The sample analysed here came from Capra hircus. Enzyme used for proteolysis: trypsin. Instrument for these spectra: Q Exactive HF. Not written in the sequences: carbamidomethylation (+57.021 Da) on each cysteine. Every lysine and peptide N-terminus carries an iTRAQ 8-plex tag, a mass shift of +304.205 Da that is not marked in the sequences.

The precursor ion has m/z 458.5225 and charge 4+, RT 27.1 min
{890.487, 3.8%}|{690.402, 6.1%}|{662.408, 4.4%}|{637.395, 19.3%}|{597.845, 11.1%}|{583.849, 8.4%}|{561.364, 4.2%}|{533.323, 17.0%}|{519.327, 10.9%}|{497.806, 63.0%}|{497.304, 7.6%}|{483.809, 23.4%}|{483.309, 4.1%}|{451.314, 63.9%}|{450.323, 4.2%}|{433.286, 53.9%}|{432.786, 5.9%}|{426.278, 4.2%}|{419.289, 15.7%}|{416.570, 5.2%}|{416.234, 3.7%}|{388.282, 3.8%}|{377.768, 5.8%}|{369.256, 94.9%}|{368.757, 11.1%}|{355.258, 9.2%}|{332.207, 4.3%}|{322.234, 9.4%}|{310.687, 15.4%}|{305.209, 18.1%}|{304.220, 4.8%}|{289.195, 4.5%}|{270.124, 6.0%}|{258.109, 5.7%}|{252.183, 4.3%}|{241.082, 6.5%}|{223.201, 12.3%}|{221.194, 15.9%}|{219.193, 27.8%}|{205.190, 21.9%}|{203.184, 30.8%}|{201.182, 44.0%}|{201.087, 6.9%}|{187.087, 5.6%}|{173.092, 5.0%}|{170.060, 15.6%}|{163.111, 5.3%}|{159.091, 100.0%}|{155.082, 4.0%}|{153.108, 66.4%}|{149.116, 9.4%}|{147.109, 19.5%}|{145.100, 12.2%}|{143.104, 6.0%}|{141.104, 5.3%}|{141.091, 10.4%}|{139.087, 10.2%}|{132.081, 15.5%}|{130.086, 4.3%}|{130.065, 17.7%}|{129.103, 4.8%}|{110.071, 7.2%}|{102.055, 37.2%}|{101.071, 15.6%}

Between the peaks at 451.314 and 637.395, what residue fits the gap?
Gap of 186.081 observed, consistent with residue mass 186.079 for tryptophan (W).

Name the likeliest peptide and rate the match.
KQEAEWK
Estimated confidence: almost certain, 99%

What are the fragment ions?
[(101.07, "immonium Q"), (102.06, "immonium E"), (159.09, "immonium W"), (173.09, "EA-CO internal"), (201.09, "EA internal"), (305.21, "tag ion"), (310.69, "y(2)-NH3(2+)"), (369.26, "b(1)(2+)"), (433.29, "b(2)(2+)"), (451.31, "y(1)"), (497.81, "b(3)(2+)"), (533.32, "b(4)(2+)"), (597.85, "b(5)(2+)"), (637.40, "y(2)")]

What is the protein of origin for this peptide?
Clathrin light chain (CLTA, A0A8C2PCN6), residues 181 to 187 (other genes whose proteins hold it: 2).